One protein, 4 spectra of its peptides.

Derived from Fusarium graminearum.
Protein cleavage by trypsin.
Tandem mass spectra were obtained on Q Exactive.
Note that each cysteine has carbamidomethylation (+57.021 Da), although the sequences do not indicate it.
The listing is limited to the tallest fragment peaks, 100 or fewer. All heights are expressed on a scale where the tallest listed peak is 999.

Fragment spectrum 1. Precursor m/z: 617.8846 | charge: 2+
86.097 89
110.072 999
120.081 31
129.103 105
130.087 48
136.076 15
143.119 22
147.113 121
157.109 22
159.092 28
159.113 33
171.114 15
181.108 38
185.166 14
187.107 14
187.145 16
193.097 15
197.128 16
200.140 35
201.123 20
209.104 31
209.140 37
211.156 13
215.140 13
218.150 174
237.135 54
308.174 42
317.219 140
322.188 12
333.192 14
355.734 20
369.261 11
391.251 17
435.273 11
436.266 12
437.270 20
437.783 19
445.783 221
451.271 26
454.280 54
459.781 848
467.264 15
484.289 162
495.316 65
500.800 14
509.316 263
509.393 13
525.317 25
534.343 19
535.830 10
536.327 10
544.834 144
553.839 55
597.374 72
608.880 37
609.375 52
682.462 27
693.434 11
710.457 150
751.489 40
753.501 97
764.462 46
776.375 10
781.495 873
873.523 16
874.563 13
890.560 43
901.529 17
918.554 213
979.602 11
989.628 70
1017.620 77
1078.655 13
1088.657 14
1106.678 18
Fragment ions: y1 (147.113), y2 (218.150), y3 (317.219), y4 (454.280), y5 (525.317), y7 (751.489), y9 (979.602), b3 (369.261), b4 (484.289), b5 (597.374), b6 (710.457), b6^2+ (355.734), b7 (781.495), b7^2+ (391.251), b8 (918.554), b8^2+ (459.781), b9 (1017.620), b9^2+ (509.316), b10 (1088.657), b10^2+ (544.834), y1-H2O (129.103), y1-NH3 (130.087), y2-H2O (200.140), y2-NH3 (201.123), y4-H2O (436.266), b4-NH3 (467.264), b6-NH3 (693.434), b7-NH3 (764.462), b8-NH3 (901.529), b8-NH3^2+ (451.271), b9-NH3^2+ (500.800), b10-H2O^2+ (535.830), a6 (682.462), a7 (753.501), a8 (890.560), a9 (989.628), p-H2O^2+ (608.880), p-NH3^2+ (609.375), internal-VA-CO (143.119), internal-VA (171.114), internal-AH-CO (181.108), internal-AH (209.104), internal-HV-CO (209.140), internal-HV (237.135), internal-AHV (308.174), internal-LAH (322.188), internal-LLAH (435.273), imm(L/I) (86.097), imm(H) (110.072), b10-H2O^2+ isotope (536.327)
Matches: {"RVLDLLAHVAK": "high, 99%"}

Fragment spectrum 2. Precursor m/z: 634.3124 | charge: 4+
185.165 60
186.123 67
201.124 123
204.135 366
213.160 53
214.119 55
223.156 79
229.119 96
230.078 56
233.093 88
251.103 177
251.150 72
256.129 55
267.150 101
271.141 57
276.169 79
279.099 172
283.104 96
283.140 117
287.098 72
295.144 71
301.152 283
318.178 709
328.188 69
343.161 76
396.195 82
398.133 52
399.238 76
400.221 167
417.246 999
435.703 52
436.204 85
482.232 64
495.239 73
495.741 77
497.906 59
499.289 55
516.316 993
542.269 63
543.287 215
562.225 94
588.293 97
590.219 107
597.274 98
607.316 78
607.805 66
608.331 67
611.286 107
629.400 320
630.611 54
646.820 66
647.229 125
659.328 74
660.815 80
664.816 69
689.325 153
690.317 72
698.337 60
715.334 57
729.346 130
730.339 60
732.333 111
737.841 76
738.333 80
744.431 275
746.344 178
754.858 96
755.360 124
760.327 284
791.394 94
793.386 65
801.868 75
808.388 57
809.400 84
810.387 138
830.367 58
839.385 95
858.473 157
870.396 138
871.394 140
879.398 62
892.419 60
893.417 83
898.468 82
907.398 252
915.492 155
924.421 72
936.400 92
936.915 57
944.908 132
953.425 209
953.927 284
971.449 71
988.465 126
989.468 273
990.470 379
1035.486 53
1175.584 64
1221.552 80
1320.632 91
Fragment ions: y2 (204.135), y3 (318.178), y4 (417.246), y5 (516.316), y6 (629.400), y7 (744.431), y8 (858.473), y9 (915.492), y12^2+ (607.805), y16^3+ (543.287), b2 (279.099), b5 (590.219), b7 (760.327), b8 (907.398), b9 (1035.486), b11 (1221.552), b11^2+ (611.286), b12 (1320.632), b12^2+ (660.815), b13^2+ (689.325), b14^2+ (746.344), b14^3+ (497.906), b15^2+ (810.387), b18^2+ (953.425), y2-H2O (186.123), y3-NH3 (301.152), y4-H2O (399.238), y4-NH3 (400.221), y5-NH3 (499.289), y9-NH3 (898.468), b14-NH3^2+ (737.841), b15-NH3^2+ (801.868), b16-NH3^2+ (830.367), b18-NH3^2+ (944.908), a2 (251.103), a5 (562.225), a7 (732.333), a8 (879.398), internal-LV-CO (185.165), internal-EV-CO (201.124), internal-LV (213.160), internal-VN (214.119), internal-EV (229.119), internal-ND (230.078), internal-VGN (271.141), internal-GND (287.098), internal-DLV (328.188), internal-NDL (343.161), b18^2+ isotope (953.927)
Matches: {"YDSSHGIFKGEVGNQGNDLVVNGK": "high, 99%"}

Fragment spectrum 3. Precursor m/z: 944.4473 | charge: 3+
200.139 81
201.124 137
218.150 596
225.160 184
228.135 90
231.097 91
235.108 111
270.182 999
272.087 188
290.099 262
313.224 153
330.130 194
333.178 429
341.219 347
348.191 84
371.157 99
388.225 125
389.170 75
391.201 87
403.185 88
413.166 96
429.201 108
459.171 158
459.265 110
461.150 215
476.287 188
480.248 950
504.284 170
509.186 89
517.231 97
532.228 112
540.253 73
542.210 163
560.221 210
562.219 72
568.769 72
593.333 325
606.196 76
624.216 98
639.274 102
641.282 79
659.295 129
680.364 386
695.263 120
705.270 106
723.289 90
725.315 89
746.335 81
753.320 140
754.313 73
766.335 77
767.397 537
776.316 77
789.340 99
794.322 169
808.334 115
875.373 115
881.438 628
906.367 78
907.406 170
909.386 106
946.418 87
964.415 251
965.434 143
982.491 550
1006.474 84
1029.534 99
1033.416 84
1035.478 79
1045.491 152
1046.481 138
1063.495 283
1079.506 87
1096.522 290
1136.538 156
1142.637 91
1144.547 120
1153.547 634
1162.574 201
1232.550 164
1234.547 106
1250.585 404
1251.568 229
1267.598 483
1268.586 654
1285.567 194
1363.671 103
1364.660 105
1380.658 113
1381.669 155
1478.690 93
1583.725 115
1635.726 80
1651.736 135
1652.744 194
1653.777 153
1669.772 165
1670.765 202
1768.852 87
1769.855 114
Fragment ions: y2 (218.150), y3 (333.178), y4 (480.248), y5 (593.333), y6 (680.364), y7 (767.397), y8 (881.438), y9 (982.491), y10 (1096.522), y11 (1153.547), y12 (1267.598), y16 (1669.772), y17 (1768.852), b3 (270.182), b4 (341.219), b5 (504.284), b9 (964.415), b10 (1063.495), b11 (1162.574), y2-H2O (200.139), y2-NH3 (201.124), y10-NH3 (1079.506), y10-NH3^2+ (540.253), y11-NH3 (1136.538), y11-NH3^2+ (568.769), y12-NH3 (1250.585), y13-NH3 (1363.671), y14-NH3 (1478.690), y16-NH3 (1652.744), b9-H2O (946.418), b10-H2O (1045.491), b11-H2O (1144.547), a4 (313.224), a5 (476.287), internal-LN (228.135), internal-TE (231.097), internal-AY (235.108), internal-SSD-H2O (272.087), internal-SSD (290.099), internal-DDV (330.130), internal-LAY (348.191), internal-VSSD (389.170), internal-SSDL (403.185), internal-DDVV (429.201), internal-EDDV (459.171), internal-TEDD (461.150), internal-YTED (509.186), y16 isotope (1670.765), y17 isotope (1769.855)
Matches: {"GVLAYTEDDVVSSDLNGNTNSSIFDAK": "high, 99%"}

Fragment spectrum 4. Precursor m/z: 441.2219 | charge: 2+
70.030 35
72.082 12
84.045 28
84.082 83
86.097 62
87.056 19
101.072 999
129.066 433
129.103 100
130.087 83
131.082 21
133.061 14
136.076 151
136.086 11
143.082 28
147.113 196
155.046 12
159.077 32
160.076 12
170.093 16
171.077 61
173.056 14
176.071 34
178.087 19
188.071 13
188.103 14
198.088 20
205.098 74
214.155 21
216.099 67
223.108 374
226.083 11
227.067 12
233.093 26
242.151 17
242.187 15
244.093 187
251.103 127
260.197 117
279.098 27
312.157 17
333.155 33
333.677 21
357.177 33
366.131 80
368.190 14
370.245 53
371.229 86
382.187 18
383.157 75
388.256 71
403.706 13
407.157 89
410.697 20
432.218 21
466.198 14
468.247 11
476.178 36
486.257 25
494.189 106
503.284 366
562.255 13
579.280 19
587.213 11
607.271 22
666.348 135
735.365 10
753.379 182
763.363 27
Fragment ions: y1 (147.113), y2 (260.197), y3 (388.256), y4 (503.284), y5 (666.348), y5^2+ (333.677), y6 (753.379), b2 (129.066), b3 (216.099), b5 (494.189), y1-H2O (129.103), y1-NH3 (130.087), y2-H2O (242.187), y3-H2O (370.245), y3-NH3 (371.229), y4-NH3 (486.257), y6-H2O (735.365), y6-H2O^2+ (368.190), y7-H2O^2+ (403.706), b3-H2O (198.088), b5-H2O (476.178), a2 (101.072), a3 (188.103), a5 (466.198), p-H2O^2+ (432.218), internal-AS-CO (131.082), internal-AS (159.077), internal-QI-CO (214.155), internal-SY-CO (223.108), internal-SY-H2O (233.093), internal-QI (242.151), internal-DQ (244.093), internal-SY (251.103), internal-YD (279.098), internal-DQI (357.177), internal-SYD (366.131), internal-YDQ (407.157), imm(Q-NH3) (84.045), imm(K-NH3) (84.082), imm(L/I) (86.097), imm(Y) (136.076)
Matches: {"GASYDQIK": "high, 99%"}

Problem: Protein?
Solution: Glyceraldehyde-3-phosphate dehydrogenase (FUG_LOCUS356247, A0A2H3FL45, Gibberella zeae).

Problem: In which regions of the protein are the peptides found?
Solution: YDSSHGIFKGEVGNQGNDLVVNGK (49-72), GASYDQIK (252-259), GVLAYTEDDVVSSDLNGNTNSSIFDAK (272-298), RVLDLLAHVAK (323-333).

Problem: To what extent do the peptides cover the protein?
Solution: 21% coverage, from 70 of 338 residues.